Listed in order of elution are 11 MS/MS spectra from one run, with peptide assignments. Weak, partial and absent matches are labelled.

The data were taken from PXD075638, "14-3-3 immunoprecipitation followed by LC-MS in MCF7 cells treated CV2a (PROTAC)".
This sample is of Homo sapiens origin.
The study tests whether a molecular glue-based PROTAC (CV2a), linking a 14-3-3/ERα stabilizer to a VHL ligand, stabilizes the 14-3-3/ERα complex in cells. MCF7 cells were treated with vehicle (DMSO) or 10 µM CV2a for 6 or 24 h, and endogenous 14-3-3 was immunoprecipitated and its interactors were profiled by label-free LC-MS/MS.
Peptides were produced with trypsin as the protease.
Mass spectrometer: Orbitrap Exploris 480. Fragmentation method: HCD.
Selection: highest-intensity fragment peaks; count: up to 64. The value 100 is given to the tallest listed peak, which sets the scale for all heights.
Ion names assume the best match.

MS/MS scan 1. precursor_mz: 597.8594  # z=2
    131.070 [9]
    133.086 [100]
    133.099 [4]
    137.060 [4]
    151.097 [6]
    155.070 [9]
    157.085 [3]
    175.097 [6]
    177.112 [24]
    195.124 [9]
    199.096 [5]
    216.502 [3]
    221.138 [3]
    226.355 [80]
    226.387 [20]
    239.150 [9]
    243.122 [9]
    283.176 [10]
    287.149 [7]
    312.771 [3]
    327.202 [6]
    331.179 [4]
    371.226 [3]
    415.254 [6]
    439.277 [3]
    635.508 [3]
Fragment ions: none made
Top hit: not identified

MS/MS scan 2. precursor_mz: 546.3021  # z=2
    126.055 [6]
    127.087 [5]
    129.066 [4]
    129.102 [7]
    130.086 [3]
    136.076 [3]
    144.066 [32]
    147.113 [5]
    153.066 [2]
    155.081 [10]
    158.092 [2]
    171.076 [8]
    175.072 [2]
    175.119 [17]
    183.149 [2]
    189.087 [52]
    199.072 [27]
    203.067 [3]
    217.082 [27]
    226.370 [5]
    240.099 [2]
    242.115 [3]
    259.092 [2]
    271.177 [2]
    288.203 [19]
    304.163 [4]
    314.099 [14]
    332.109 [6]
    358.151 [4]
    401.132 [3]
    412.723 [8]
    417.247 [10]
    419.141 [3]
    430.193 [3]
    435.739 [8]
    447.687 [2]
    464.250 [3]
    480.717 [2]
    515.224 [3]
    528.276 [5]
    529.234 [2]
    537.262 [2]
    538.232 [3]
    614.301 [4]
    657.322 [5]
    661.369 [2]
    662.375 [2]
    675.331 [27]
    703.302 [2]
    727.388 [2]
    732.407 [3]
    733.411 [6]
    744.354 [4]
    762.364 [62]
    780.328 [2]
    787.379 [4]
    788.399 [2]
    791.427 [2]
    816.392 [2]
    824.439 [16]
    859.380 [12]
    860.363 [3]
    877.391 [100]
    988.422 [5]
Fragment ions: 127.087 -> a2 | 155.081 -> b2 | 158.092 -> y1-17 | 175.119 -> y1 | 412.723 -> y7(2+) | 614.301 -> y5 | 727.388 -> y6 | 824.439 -> y7
Top hit: GPLPLSSQHR
How sure: likely
Other contenders: none
Likely interfering peptide: DTDSEEEIR (2+), giving 217.082 -> b2 | 288.203 -> y2 | 332.109 -> b3 | 417.247 -> y3 | 419.141 -> b4 | 675.331 -> y5 | 762.364 -> y6 | 877.391 -> y7

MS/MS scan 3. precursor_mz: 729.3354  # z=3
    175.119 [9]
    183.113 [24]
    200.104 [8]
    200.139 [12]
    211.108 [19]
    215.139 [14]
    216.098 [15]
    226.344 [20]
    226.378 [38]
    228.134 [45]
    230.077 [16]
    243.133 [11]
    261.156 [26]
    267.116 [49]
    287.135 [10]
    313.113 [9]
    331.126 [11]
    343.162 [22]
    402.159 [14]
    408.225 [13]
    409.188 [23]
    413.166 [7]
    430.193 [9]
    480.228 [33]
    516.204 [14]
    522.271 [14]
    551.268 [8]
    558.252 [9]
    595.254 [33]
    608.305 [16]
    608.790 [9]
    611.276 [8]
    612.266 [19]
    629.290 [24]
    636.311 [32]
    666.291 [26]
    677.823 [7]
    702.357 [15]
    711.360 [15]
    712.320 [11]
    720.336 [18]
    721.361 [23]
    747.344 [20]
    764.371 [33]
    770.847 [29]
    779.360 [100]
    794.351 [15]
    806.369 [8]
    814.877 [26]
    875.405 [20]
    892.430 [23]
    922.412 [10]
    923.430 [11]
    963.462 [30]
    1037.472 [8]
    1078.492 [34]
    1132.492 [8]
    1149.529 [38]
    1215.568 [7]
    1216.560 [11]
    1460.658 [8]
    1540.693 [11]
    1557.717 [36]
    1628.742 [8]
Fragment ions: none made
Top hit: none found

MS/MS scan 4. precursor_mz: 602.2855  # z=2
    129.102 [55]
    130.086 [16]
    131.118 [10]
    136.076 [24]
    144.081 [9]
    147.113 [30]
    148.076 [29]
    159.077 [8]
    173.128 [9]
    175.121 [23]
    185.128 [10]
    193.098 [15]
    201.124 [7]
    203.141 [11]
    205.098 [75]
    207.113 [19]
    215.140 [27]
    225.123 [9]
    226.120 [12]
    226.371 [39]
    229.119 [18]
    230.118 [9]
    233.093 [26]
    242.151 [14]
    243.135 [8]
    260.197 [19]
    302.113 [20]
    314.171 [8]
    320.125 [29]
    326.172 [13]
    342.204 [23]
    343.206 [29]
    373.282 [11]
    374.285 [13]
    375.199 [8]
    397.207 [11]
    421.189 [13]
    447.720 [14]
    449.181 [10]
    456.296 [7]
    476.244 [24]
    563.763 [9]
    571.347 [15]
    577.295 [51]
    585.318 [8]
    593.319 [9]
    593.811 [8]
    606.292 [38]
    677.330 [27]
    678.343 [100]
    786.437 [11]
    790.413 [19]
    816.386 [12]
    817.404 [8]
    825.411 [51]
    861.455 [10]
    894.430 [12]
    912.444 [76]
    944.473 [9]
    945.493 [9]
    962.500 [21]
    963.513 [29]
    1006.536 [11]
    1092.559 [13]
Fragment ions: none made
Top hit: not identified

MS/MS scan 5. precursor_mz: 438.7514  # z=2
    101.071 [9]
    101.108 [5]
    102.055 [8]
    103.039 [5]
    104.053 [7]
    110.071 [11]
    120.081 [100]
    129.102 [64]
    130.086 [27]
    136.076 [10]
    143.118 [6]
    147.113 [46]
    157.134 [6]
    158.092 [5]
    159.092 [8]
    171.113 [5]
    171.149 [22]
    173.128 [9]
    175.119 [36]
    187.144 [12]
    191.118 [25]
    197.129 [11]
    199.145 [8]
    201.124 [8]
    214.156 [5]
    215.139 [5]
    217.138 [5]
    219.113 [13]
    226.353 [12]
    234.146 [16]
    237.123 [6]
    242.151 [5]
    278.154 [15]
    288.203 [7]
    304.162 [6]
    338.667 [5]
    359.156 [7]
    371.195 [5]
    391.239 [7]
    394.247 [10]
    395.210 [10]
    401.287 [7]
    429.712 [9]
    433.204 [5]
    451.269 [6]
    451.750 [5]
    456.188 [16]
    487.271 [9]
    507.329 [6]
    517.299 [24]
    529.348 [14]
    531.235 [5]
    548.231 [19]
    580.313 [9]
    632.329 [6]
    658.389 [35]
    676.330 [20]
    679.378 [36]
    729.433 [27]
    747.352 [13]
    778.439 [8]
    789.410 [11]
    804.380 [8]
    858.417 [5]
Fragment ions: 101.071 -> imm(Q) | 102.055 -> imm(E) | 120.081 -> imm(F) | 158.092 -> y1-17 | 175.119 -> y1 | 191.118 -> a2 | 219.113 -> b2 | 288.203 -> y2 | 371.195 -> int. EQL | 401.287 -> y3 | 529.348 -> y4 | 658.389 -> y5 | 729.433 -> y6
Top hit: FAEQLIR
How sure: very likely
Other contenders: none
Bond coverage: 6 of 6 | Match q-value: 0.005
Likely interfering peptide: QLVALLKDEER (3+), giving 242.151 -> b2 | 304.162 -> y2 | 433.204 -> y3 | 548.231 -> y4 | 676.330 -> y5 | 789.410 -> y6

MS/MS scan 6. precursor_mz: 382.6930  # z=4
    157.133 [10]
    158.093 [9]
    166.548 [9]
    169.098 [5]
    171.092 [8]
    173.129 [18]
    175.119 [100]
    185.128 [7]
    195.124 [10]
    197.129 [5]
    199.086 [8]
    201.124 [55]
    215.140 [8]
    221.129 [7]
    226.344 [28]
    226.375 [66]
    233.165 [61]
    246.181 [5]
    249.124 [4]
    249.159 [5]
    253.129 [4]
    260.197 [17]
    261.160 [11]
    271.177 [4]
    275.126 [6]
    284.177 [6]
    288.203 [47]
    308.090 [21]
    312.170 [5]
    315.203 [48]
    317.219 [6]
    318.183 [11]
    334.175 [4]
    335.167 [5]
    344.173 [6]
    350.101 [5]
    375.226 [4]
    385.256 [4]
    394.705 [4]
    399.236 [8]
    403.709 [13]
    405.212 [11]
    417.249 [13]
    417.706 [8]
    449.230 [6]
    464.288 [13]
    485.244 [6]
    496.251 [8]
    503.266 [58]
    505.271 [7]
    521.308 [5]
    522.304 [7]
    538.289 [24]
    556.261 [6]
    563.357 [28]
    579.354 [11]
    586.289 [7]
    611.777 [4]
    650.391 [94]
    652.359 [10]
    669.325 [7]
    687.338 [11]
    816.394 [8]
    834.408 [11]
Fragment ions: none made
Top hit: unknown

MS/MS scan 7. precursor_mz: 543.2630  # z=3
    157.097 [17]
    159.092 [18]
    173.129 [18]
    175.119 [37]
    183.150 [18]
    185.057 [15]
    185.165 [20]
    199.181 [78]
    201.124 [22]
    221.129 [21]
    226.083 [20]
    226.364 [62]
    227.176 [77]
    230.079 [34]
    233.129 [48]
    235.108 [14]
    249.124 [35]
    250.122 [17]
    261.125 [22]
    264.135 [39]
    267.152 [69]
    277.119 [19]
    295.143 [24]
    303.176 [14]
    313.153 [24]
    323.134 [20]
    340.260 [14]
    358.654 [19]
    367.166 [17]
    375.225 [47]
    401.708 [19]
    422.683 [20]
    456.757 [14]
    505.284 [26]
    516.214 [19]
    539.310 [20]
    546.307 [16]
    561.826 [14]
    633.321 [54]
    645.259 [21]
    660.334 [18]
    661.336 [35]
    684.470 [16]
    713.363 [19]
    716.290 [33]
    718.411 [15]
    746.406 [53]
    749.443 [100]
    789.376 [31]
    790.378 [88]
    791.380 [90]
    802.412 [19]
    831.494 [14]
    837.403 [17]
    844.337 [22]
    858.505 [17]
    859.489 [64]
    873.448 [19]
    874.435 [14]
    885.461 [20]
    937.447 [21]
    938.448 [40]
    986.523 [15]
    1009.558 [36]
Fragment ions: none made
Top hit: unidentified

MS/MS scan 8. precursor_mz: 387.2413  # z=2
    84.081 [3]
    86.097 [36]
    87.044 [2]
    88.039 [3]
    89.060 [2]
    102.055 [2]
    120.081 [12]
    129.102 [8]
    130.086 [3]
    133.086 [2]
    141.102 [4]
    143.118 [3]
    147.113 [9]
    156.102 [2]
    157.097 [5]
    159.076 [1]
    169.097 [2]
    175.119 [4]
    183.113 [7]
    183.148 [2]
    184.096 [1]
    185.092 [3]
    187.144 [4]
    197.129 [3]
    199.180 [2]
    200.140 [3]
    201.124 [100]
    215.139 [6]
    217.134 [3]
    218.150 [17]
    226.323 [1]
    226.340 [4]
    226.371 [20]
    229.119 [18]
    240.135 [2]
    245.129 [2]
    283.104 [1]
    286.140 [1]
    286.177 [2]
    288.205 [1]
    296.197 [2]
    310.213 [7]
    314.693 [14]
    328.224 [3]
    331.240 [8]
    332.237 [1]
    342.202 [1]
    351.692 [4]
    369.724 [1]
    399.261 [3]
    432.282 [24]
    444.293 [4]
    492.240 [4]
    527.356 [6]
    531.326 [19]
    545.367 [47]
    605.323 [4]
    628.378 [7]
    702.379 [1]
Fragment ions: 84.081 -> imm(K-17) | 86.097 -> imm(L/I) | 88.039 -> a1 | 129.102 -> y1-18 | 130.086 -> y1-17 | 147.113 -> y1 | 187.144 -> int. LT-28 | 197.129 -> int. LT-18 | 200.140 -> y2-18 | 201.124 -> a2 | 215.139 -> int. LT | 218.150 -> y2 | 229.119 -> b2 | 286.177 -> int. TLA | 310.213 -> int. LLT-18 | 328.224 -> int. LLT | 342.202 -> b3 | 399.261 -> int. LTLA | 432.282 -> y4 | 527.356 -> y5-18 | 545.367 -> y5
Top hit: DLLTLAK
How sure: likely
Other contenders: none

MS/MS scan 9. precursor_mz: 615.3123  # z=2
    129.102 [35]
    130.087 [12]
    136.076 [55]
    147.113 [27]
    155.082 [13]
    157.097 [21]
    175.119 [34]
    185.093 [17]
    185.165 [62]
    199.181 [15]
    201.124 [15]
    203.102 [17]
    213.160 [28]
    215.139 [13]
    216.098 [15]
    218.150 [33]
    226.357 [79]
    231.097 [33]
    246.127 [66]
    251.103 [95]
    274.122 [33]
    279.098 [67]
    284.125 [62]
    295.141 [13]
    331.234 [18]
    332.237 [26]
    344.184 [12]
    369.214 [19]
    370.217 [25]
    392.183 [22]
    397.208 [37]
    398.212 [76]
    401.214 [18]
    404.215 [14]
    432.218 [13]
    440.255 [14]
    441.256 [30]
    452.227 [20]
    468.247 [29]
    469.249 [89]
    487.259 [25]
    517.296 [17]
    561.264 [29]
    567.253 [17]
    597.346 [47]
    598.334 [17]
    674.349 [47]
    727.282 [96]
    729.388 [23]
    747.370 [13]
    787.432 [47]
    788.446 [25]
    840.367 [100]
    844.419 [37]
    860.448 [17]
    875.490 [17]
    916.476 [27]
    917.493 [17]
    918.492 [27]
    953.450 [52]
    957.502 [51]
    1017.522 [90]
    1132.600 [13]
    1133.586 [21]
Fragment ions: none made
Top hit: unidentified

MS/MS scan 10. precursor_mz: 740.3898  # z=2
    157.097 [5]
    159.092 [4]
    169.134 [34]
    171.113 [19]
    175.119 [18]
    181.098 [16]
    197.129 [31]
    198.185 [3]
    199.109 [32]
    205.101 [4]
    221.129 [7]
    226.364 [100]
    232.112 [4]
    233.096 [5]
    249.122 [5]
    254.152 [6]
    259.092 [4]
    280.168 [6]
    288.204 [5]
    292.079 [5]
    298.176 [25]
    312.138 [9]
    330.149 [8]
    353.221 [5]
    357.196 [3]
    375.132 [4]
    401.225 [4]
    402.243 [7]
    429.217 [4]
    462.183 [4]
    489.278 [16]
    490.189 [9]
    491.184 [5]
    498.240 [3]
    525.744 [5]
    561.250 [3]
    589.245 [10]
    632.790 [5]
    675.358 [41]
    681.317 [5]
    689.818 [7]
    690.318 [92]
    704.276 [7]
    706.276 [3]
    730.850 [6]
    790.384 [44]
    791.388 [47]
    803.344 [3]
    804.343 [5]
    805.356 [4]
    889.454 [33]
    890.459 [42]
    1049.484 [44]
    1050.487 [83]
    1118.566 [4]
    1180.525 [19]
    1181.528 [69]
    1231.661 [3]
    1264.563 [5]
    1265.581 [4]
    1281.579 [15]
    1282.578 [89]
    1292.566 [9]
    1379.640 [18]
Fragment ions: none made
Top hit: none found
Some peaks fit a peptide that may have been co-isolated: VPTMC(+57.02)VDWSNIR (2+), giving 175.119 -> y1 | 197.129 -> b2 | 288.204 -> y2 | 298.176 -> b3 | 402.243 -> y3 | 429.217 -> b4 | 489.278 -> y4 | 589.245 -> b5 | 675.358 -> y5 | 790.384 -> y6 | 803.344 -> b7 | 889.454 -> y7 | 1049.484 -> y8 | 1180.525 -> y9 | 1281.579 -> y10

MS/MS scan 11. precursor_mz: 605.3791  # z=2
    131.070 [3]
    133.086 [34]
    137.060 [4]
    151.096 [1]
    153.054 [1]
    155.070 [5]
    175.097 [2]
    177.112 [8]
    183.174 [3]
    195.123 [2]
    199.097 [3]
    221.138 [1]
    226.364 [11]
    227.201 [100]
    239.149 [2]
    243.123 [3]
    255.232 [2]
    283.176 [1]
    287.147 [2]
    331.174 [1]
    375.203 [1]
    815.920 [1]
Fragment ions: none made
Top hit: none found